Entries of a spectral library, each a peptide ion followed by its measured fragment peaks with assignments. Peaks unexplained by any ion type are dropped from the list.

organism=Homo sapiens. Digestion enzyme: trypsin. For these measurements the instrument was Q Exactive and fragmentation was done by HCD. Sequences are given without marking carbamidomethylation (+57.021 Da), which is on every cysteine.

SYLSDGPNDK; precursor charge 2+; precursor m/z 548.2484
-----
#1 127.086; 3.7 GP-CO internal
#2 129.102; 12.8 y1-H2O
#3 130.086; 3.3 y1-NH3
#4 136.075; 31.3 imm. Y
#5 147.112; 5.6 y1
#6 155.081; 2.5 GP internal
#7 201.122; 2.6 LS internal
#8 212.102; 3.0 PN internal
#9 223.107; 100.0 a2
#10 251.102; 42.2 b2
#11 262.139; 4.9 y2
#12 327.128; 3.2 PND internal
#13 364.185; 9.4 b3
#14 384.149; 3.2 DGPN internal
#15 423.202; 6.3 y8 2+
#16 456.207; 2.1 y4-NH3
#17 473.233; 5.5 y4
#18 530.255; 20.7 y5
#19 539.243; 4.2 precursor-H2O 2+
#20 645.281; 10.1 y6
#21 714.299; 2.4 y7-H2O
#22 732.313; 42.2 y7
#23 827.383; 2.3 y8-H2O
#24 845.397; 41.1 y8
-----
Assignment confidence: confident